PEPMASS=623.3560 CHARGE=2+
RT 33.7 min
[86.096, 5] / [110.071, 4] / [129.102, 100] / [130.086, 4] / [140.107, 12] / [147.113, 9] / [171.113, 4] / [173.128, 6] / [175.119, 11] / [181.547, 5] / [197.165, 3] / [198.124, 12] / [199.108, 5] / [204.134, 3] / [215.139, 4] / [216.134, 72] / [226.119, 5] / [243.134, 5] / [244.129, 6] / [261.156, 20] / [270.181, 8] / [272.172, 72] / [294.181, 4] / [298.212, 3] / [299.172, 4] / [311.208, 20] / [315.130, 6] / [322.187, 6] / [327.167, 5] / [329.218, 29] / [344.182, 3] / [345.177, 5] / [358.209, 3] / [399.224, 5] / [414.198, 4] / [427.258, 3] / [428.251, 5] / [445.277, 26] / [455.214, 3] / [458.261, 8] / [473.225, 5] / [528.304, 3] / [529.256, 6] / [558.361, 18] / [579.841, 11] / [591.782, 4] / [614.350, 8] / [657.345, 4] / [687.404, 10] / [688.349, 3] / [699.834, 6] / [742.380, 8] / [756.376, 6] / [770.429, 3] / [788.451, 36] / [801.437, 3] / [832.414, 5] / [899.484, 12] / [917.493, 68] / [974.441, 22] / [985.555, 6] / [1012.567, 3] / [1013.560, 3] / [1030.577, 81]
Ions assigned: 86.096 imm(L/I); 129.102 y(1)-H2O; 130.086 y(1)-NH3; 147.113 y(1); 198.124 b(2)-H2O; 199.108 b(2)-NH3; 215.139 int. IE-CO; 216.134 b(2); 243.134 int. IE; 244.129 y(2)-NH3; 261.156 y(2); 298.212 int. IK(+56.03); 299.172 int. K(+56.03)N; 311.208 b(3)-H2O; 329.218 b(3); 344.182 int. IET; 427.258 int. EIK(+56.03); 428.251 y(3)-NH3; 445.277 y(3); 458.261 b(4); 473.225 int. IETE; 528.304 int. TEIK(+56.03); 558.361 y(4); 579.841 y(9)++; 614.350 p-H2O++; 687.404 y(5); 688.349 b(6); 788.451 y(6); 801.437 b(7); 899.484 y(7)-H2O; 917.493 y(7); 985.555 b(8); 1012.567 y(8)-H2O; 1013.560 y(8)-NH3; 1030.577 y(8)
ID: SKIETEIK(+56.03)NK
ID confidence: 0.90
Other candidates: none close
PTMs: propionylation on K8
Molecular formula: C54H96N14O19
Calculated monoisotopic mass: 1244.6976 Da
Precursor mass error: -0.1 ppm
Explained intensity: 72%
Cleavages seen: 9 of 9
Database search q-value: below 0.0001
From protein: Calcyclin-binding protein (CACYBP, Q9HB71)
Order taken from the database: none

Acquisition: Species in the dataset: Escherichia coli and Homo sapiens. Experimental condition: strain: A549; material: cells; treatment: no fixation; dose: 1 mM labeling reagent; time: 30 min labeling; medium: Ham's F-12K with 10% FBS. The proteins were cleaved with trypsin. For these measurements the instrument was Orbitrap Eclipse and fragmentation was done by HCD.